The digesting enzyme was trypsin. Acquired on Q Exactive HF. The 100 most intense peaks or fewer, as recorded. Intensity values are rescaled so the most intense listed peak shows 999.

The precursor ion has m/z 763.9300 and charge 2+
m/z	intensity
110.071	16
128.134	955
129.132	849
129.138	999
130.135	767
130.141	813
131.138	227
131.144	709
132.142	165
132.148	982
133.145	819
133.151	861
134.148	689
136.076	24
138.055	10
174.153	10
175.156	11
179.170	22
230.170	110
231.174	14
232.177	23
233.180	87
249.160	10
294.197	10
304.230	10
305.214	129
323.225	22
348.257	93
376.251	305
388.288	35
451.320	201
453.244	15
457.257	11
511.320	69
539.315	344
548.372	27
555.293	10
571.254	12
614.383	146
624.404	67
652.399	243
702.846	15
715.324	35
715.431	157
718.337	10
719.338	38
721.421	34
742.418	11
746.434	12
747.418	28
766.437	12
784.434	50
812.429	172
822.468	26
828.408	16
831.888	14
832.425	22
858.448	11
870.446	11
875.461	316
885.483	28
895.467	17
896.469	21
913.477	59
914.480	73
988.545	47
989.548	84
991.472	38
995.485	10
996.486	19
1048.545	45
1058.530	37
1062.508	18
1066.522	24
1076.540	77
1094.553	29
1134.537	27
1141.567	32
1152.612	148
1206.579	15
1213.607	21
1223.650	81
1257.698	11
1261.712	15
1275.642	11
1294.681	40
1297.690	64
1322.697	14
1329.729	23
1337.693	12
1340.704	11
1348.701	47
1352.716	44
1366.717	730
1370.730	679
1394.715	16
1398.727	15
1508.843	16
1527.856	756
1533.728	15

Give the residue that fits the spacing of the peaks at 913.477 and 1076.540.
Peak-to-peak difference 163.063; matches tyrosine (Y), residue mass 163.063.

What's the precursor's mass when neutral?
First m/z − 1.00728, then × 2: 1525.845 Da.

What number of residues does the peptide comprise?
Length: 7 residues.

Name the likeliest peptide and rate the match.
[TMTpro]-AYIC[Carbamidomethyl]TYK[TMTpro]
Certainty: near certain, 99%

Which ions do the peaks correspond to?
128.134: tag reporter, 129.132: tag reporter, 129.138: tag reporter, 130.135: tag reporter, 130.141: tag reporter, 131.138: tag reporter, 131.144: tag reporter, 132.142: tag reporter, 132.148: tag reporter, 133.145: tag reporter, 133.151: tag reporter, 134.148: tag reporter, 136.076: imm(Y), 305.214: cleaved tag, 348.257: a1, 376.251: b1, 451.320: y1, 511.320: a2, 539.315: b2, 614.383: y2, 624.404: a3, 652.399: b3, 715.431: y3, 784.434: a4, 812.429: b4, 875.461: y4, 885.483: a5, 895.467: b5-H2O, 913.477: b5, 988.545: y5, 1048.545: a6, 1058.530: b6-H2O, 1076.540: b6

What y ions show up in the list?
y1, y2, y3, y4 and y5.

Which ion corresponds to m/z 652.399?
At m/z 652.399: b3, corresponding to the first 3 residues (AYI), charge 1+.